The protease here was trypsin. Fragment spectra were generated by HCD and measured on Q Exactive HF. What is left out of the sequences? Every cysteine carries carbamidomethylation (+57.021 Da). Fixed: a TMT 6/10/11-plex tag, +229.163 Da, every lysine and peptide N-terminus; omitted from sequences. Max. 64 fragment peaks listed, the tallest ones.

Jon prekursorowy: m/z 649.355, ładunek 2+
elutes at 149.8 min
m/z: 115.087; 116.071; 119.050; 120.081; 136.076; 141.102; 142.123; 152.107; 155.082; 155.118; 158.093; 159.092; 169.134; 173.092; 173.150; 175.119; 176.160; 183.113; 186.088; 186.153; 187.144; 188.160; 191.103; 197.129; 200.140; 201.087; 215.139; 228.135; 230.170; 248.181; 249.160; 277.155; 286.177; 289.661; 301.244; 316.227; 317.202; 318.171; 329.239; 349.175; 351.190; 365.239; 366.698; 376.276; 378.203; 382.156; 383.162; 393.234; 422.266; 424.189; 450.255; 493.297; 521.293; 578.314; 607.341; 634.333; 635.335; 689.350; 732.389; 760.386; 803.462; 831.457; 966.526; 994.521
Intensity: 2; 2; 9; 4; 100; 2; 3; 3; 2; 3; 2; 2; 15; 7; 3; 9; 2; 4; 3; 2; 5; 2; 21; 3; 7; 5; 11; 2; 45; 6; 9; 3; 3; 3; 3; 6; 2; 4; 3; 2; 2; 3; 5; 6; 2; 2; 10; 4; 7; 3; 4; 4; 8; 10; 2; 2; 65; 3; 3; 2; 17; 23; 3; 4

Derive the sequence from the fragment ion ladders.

With m/z 649.355 and charge 2+, the precursor has a neutral mass of 1296.695 Da.

b series read N-terminus first; origin at a proton (1.007):
b1 393.234: +392.227 = Y with the terminal +229.16
b2 450.255: +57.021 = G
b3 521.293: +71.038 = A
b4 578.314: +57.021 = G
b5 635.335: +57.021 = G
b6 732.389: +97.054 = P
b7 831.457: +99.068 = V
b8 994.521: +163.064 = Y
MH+ minus water minus the last b ion: 285.17 = a gap, left open

Reading, N- to C-terminus: YGAGGPVY<285.17> (unresolved stretches are given as masses).

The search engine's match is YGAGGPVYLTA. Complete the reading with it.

285.17: LTA, 285.169 by calculation
Total: 1296.692 Da calculated, 1296.695 Da from the precursor.

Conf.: 99%
What each peak is: 136.076 immonium Y, 635.335 b5, 230.170 intact tag, 831.457 b7, 191.103 y2, 803.462 a7, 169.134 internal PV-CO, 215.139 internal LT, 578.314 b4, 249.160 internal YL-CO, 521.293 b3, 173.092 y2-H2O, 187.144 internal LT-CO, 450.255 b2, 393.234 b1, 493.297 a3, 994.521 b8, 732.389 b6, 365.239 a1, 286.177 y3-H2O, 277.155 internal YL, 197.129 internal PV, 186.088 internal GAG, 966.526 a8, 607.341 a5, 155.082 internal GP, 378.203 internal YLT